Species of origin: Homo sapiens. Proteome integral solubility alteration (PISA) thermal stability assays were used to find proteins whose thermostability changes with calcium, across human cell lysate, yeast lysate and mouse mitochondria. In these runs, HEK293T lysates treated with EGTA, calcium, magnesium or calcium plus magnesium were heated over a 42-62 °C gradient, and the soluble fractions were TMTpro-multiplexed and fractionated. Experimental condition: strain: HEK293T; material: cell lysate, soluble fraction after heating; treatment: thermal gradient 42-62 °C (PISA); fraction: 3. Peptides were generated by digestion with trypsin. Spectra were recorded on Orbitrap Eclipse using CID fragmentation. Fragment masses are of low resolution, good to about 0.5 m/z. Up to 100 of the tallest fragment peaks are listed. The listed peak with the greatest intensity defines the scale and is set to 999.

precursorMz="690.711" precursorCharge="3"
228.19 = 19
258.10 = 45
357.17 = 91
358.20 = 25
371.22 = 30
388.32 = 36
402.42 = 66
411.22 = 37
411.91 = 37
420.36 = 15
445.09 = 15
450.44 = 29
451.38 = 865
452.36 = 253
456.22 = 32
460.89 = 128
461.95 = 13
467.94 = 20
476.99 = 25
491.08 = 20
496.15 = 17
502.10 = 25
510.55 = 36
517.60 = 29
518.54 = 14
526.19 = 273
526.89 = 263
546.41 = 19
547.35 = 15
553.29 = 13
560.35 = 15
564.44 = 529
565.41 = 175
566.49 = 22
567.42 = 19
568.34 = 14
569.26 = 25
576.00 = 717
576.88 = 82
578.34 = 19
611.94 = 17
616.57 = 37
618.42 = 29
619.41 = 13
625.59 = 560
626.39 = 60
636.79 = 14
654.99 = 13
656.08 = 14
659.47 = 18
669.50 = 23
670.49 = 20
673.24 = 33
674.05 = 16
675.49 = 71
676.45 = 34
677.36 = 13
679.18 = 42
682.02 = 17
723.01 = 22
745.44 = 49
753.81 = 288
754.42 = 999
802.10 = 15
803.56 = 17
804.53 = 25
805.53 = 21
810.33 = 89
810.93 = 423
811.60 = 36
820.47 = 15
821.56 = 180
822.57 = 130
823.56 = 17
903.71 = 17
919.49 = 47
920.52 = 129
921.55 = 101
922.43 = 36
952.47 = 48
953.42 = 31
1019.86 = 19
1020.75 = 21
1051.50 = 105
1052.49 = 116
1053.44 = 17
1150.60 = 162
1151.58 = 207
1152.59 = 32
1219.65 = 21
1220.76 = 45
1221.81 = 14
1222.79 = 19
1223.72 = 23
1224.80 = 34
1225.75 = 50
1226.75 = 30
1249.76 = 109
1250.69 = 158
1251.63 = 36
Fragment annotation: y1 at 451.38; y1 13C at 452.36; y5^2 at 460.89; b8^2 at 526.19; y2 at 564.44; y2 13C at 565.41; b9^2 at 576.00; b10^2 at 625.59; y3-18 at 675.49; b12^2 at 753.81; y4-17 at 804.53; b13^2 at 810.33; y4 at 821.56; y5 at 920.52; b7 at 952.47; b7 13C at 953.42; b8 at 1051.50; b9 at 1150.60; b10 at 1249.76
First choice: (+304.21)-DSAGDSDVVVQELK(+304.21)
ID confidence: confident, 99%
Close rivals: none
Modified residues: a TMTpro tag on the N-terminus and a TMTpro tag on K14
Calculated monoisotopic mass: 2069.1138 Da
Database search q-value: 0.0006
Protein's organism: Homo sapiens
Precursor neutral mass: 2069.111 Da